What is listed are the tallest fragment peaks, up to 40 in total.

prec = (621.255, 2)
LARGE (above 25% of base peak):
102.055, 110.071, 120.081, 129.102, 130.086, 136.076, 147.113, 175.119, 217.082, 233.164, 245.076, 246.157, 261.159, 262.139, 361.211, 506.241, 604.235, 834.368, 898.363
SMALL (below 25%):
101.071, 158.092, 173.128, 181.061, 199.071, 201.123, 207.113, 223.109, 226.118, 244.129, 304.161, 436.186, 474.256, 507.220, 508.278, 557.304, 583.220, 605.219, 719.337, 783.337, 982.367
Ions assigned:
ion	m/z
immonium E	102.055
y1-H2O	129.102
y1-NH3	130.086
y1	147.113
a2	217.082
b2	245.076
y3	436.186
y4	583.220
y6-CH4SO	719.337
y6	783.337
y7-CH4SO	834.368
y7	898.363
Best candidate: DEVDSLM[+15.9949]C[+57.0215]EK (prob. 0.99)
Elemental formula: C48H80N12O22S2; Monoisotopic mass: 1240.4952 Da; Intensity explained: 37%; Precursor neutral mass: 1240.495 Da

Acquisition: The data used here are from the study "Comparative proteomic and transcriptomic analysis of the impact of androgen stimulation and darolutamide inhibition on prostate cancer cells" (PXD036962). The origin of the sample is Homo sapiens. The digesting enzyme was trypsin. Instrument: Q Exactive Plus, HCD.